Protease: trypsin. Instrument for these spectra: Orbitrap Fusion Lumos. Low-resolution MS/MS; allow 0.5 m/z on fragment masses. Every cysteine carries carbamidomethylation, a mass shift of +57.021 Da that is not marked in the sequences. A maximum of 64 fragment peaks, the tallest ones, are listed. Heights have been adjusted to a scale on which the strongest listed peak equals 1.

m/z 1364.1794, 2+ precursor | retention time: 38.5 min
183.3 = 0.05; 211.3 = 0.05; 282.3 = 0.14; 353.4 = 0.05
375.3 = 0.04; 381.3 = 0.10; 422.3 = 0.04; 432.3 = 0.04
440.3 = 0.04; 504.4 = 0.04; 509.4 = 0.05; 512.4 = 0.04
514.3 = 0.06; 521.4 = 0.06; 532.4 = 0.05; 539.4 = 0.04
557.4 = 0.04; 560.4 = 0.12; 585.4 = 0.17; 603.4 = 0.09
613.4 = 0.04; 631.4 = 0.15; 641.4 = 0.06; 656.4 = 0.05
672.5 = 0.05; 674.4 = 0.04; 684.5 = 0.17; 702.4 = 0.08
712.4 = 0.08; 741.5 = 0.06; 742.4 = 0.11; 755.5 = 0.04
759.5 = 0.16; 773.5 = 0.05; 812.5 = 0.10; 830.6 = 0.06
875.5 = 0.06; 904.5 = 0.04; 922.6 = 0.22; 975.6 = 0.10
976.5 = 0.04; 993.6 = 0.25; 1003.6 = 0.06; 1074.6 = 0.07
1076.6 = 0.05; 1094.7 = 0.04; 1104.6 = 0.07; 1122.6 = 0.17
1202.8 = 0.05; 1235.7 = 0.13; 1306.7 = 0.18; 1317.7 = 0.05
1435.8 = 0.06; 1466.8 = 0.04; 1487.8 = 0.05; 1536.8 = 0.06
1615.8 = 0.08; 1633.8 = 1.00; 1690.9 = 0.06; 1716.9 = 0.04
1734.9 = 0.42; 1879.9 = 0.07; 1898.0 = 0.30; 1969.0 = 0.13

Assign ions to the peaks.
- 432.3: y4
- 504.4: a5
- 514.3: b5-H2O
- 532.4: b5
- 560.4: y6
- 585.4: b6-H2O
- 603.4: b6
- 613.4: y7-H2O
- 631.4: y7
- 674.4: a7
- 684.5: b7-H2O
- 702.4: b7
- 742.4: y8-NH3 or b8-NH3
- 759.5: y8 or b8
- 812.5: b9-H2O
- 830.6: b9
- 904.5: y9-H2O
- 922.6: y9
- 975.6: b10-H2O or y10-H2O
- 993.6: y10 or b10
- 1076.6: b11-H2O
- 1094.7: b11
- 1104.6: y11-H2O
- 1122.6: y11
- 1235.7: y12
- 1306.7: y13
- 1435.8: y14
- 1536.8: y15
- 1615.8: y16-H2O
- 1633.8: y16
- 1734.9: y17
- 1879.9: y18-H2O
- 1898.0: y18
- 1969.0: y19 or b19

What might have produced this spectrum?
YGTPIAVGAYTPTEALEAYQAGADAVK, very strong, 99%

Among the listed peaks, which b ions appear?
b5, b6, b7, b9 and b11.

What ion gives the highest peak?
The peak at m/z 1633.8 is the ion y16, which here means the last 16 residues (PTEALEAYQAGADAVK), charge 1+.